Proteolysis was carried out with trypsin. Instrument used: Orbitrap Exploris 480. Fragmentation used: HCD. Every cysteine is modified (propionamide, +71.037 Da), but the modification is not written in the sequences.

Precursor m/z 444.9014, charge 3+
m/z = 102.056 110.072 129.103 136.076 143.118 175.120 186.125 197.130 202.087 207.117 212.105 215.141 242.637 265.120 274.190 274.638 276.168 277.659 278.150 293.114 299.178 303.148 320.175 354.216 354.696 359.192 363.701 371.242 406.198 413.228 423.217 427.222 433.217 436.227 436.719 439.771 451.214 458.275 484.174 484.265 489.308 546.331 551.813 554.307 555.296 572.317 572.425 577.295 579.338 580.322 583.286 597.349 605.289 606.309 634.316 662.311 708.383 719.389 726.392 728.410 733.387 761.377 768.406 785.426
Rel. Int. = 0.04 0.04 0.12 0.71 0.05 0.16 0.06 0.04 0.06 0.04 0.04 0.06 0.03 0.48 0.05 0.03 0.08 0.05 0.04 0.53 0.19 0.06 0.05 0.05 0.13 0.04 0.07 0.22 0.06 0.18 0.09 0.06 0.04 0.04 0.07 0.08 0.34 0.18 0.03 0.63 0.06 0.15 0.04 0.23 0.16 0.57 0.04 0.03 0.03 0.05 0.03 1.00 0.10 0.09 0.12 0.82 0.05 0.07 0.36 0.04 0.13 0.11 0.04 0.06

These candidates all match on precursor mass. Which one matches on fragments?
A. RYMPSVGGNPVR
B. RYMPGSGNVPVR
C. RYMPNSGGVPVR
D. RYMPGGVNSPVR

Choice D, RYMPGGVNSPVR. b and y ions that find a matching peak: 8 for A, 11 for B, 9 for C and 15 for D.

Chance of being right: 0.99
Ion assignments:
662.311  b6
136.076  imm(Y)
572.317  y5
451.214  b3
554.307  y5-H2O
371.242  y3
458.275  y4
555.296  y5-NH3
175.120  y1
733.387  a7
634.316  a6
761.377  b7
605.289  b5
423.217  a3
303.148  b5++
785.426  y8
186.125  y3++
274.190  y2
277.659  y5-H2O++
354.216  y3-NH3
320.175  b2
278.150  y5-NH3++
197.130  int(PV)
212.105  int(PGG)
728.410  y7
768.406  y8-NH3
577.295  a5
274.638  b4++